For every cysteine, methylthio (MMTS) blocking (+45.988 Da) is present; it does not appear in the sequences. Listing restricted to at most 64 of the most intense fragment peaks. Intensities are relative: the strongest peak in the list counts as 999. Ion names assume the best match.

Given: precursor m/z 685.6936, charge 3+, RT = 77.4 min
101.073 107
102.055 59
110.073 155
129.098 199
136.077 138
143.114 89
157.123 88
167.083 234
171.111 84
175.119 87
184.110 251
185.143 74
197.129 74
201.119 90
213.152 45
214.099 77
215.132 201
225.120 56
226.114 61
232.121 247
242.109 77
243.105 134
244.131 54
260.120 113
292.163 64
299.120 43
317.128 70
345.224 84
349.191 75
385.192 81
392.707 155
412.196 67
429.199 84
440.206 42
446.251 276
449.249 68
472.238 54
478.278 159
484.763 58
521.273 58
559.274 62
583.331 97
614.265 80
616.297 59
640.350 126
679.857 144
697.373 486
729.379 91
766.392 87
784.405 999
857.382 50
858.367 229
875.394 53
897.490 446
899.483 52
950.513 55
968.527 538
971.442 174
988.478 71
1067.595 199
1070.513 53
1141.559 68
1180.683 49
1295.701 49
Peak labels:
- a1, 101.07
- imm H, 110.07
- internal GL, 171.11
- y1, 175.12
- internal DK, 244.13
- b3-H2O, 299.12
- b3, 317.13
- y3, 345.22
- y7++, 349.19
- y8++, 392.71
- b8-H2O++, 429.20
- y9++, 449.25
- internal DKDI, 472.24
- y10++, 484.76
- y5, 583.33
- b6-H2O, 614.27
- y6, 640.35
- b13++, 679.86
- y7, 697.37
- y8-H2O, 766.39
- y8, 784.41
- b8-H2O, 857.38
- b8-NH3, 858.37
- b8, 875.39
- y9, 897.49
- y10-H2O, 950.51
- y10, 968.53
- b9-NH3, 971.44
- b9, 988.48
- y11, 1067.60
- b10-NH3, 1070.51
- b11-NH3, 1141.56
- y12, 1180.68
- y13, 1295.70
Likeliest peptide: QMGLSDKDIVALSGGHTLGR
How sure: 99%
Modifications: none
Matched intensity: 61%
Cleavages seen: 12 of 19
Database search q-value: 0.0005
Stretches of unproven order: Q1-G3, L4-K7, H16-T17, L18-G19

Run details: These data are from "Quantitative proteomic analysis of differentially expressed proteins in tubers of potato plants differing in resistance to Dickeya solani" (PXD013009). Sample from Solanum tuberosum. Sample conditions: material: tuber tissue. Digestion of the proteins employed trypsin. Instrument = Q Exactive.